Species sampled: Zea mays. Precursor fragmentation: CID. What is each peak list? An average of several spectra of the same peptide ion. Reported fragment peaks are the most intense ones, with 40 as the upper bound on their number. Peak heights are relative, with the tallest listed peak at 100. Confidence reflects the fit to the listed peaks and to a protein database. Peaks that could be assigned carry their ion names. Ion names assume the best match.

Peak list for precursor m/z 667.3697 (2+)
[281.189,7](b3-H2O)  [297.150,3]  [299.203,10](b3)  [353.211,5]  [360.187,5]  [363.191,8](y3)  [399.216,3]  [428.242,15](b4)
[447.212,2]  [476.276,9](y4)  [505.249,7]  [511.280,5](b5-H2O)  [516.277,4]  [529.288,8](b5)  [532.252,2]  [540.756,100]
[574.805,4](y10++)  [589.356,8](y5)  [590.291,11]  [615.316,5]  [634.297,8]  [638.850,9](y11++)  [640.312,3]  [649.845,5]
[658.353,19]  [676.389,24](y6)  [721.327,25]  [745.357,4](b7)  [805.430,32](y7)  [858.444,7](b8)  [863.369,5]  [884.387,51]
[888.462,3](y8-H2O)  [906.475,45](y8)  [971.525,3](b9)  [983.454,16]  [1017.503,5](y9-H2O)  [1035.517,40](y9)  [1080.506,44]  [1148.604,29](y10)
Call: GKLETESLLTSR (high)
Molecular formula: C56H100N16O21
Monoisotopic mass: 1332.7249 Da
Residues the ladder does not order: T10-R12